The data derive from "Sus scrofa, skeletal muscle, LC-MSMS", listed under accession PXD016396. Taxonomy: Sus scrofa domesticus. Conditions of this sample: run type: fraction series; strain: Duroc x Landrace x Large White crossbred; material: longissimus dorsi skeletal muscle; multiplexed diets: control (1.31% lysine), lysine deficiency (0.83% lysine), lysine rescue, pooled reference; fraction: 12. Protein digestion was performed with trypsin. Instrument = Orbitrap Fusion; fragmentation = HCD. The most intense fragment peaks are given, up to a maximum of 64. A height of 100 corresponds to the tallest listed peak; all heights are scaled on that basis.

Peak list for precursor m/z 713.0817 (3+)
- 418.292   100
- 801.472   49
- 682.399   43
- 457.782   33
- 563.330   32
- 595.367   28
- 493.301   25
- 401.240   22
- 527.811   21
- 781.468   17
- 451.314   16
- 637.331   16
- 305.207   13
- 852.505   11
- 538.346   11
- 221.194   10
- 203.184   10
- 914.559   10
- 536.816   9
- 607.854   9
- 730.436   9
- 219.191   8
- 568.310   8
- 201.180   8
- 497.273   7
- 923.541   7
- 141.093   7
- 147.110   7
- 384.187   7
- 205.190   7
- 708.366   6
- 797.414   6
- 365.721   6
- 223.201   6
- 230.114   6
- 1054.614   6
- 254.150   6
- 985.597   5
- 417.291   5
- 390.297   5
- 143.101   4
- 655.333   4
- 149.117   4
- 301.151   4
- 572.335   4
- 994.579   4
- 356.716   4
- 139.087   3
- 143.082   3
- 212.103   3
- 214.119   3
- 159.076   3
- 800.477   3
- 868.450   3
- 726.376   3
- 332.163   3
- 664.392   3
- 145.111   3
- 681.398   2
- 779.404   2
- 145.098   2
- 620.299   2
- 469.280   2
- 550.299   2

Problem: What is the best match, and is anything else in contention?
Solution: [+304.2054]-IPGTGALASAAAAVSGSK[+304.2054] (0.99)

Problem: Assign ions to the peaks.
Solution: 143.082 = int. AA, 159.076 = int. GT, 212.103 = int. TGA-H2O, 214.119 = int. AAA, 230.114 = int. TGA, 301.151 = int. ASAA, 384.187 = int. PGTGA, 390.297 = a1, 418.292 = b1, 451.314 = y1, 497.273 = int. PGTGAL, 538.346 = y2, 568.310 = y10-NH3++, 595.367 = y3, 664.392 = y4-H2O, 682.399 = y4, 730.436 = b5, 781.468 = y5, 801.472 = b6, 852.505 = y6, 914.559 = b7, 923.541 = y7, 985.597 = b8, 994.579 = y8, 1054.614 = b9-H2O